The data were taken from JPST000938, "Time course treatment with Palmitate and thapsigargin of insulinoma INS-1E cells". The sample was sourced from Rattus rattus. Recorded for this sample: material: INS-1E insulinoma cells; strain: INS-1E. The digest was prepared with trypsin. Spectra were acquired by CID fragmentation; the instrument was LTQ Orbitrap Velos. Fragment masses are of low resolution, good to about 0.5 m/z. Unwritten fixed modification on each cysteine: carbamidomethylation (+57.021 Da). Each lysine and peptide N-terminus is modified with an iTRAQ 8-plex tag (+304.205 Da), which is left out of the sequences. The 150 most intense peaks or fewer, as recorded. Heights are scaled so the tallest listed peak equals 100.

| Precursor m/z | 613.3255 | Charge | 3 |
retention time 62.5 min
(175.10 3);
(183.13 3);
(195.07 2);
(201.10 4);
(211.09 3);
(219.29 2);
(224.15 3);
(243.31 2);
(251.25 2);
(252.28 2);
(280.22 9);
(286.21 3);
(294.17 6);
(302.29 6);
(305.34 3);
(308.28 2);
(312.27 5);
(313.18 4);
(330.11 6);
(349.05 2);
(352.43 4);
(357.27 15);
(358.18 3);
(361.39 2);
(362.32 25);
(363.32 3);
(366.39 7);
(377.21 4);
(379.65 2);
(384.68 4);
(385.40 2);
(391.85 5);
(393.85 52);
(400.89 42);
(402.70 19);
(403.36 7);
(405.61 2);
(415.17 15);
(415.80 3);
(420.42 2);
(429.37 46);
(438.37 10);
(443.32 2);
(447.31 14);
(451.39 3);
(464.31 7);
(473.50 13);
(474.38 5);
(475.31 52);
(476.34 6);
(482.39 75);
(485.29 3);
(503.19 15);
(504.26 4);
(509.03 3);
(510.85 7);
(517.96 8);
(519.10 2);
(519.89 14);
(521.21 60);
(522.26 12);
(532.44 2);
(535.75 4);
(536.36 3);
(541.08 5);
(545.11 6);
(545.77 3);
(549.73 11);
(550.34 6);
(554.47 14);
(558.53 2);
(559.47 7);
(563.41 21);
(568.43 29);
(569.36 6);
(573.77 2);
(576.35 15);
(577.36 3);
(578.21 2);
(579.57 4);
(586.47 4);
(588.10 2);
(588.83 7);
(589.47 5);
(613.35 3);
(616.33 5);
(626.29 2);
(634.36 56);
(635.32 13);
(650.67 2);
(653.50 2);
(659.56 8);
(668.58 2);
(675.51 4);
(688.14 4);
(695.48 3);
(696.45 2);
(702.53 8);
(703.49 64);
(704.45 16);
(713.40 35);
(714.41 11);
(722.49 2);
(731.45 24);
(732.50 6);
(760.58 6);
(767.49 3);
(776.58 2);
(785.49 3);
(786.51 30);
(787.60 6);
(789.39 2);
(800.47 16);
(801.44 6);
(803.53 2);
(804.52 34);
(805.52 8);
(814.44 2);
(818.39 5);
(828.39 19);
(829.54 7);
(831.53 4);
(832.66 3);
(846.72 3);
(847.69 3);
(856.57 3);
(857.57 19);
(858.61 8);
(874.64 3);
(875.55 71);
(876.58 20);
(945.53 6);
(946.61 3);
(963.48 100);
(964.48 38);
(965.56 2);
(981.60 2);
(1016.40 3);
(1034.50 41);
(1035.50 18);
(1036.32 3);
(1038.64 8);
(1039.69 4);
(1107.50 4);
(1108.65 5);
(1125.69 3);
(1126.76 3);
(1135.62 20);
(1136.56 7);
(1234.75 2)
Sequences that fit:
- GLEVTAYS(-18.01)PLGSSDR (45%)
Ion assignments: y1 at 175.10, y3 at 377.21, y4 at 464.31, y5 at 521.21, y6 at 634.36, y7 at 731.45, y8 at 800.47, y8++ at 400.89, y9 at 963.48, y9++ at 482.39, y10 at 1034.50, y10++ at 517.96, y11 at 1135.62, y11++ at 568.43, b1 at 362.32, b2 at 475.31, b4 at 703.49, b5 at 804.52, b6 at 875.55, b6++ at 438.37, b7 at 1038.64, b7++ at 519.89, b8++ at 554.47, y5-H2O at 503.19, y6-H2O at 616.33, y7-H2O++ at 357.27, y9-H2O++ at 473.50, b5-H2O at 786.51, b6-H2O at 857.57, a2 at 447.31, a3 at 576.35, b1 13C at 363.32, b2 13C at 476.34, y5 13C at 522.26, y6 13C at 635.32, b4 13C at 704.45, y7 13C at 732.50, b5-H2O 13C at 787.60, y8 13C at 801.44, b5 13C at 805.52, b6-H2O 13C at 858.61, b6 13C at 876.58, y9 13C at 964.48, y10 13C at 1035.50, b7 13C at 1039.69, y11 13C at 1136.56